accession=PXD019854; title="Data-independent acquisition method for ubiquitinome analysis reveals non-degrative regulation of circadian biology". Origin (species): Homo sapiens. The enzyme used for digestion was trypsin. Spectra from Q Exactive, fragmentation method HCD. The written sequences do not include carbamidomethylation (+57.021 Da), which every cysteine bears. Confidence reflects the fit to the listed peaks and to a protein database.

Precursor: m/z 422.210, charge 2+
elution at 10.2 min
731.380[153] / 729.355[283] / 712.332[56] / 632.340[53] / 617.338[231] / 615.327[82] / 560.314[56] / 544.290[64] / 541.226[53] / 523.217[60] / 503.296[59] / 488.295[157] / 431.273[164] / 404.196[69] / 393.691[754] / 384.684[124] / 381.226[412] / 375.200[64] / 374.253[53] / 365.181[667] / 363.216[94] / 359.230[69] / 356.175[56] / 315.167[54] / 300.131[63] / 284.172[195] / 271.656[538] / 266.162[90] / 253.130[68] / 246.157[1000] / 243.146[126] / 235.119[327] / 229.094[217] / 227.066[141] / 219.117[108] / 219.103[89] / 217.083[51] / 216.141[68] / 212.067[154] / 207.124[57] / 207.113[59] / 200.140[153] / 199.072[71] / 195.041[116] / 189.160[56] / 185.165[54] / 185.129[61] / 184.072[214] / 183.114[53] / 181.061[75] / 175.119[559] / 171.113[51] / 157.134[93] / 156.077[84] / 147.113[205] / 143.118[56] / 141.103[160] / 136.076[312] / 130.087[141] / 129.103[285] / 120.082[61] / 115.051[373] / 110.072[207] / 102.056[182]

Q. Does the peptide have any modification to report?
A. No, nothing to report.

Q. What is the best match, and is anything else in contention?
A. NNAYPHK
Certainty: 99%

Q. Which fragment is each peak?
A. imm(H) at 110.07, y1-H2O at 129.10, y1-NH3 at 130.09, imm(Y) at 136.08, y1 at 147.11, b2-NH3 at 212.07, b2 at 229.09, y2-H2O at 266.16, y2 at 284.17, b3 at 300.13, y3-H2O at 363.22, y3 at 381.23, y4 at 544.29, y5 at 615.33

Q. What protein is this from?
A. NHL repeat-containing protein 2 (NHLRC2, Q8NBF2), residues 400 to 406.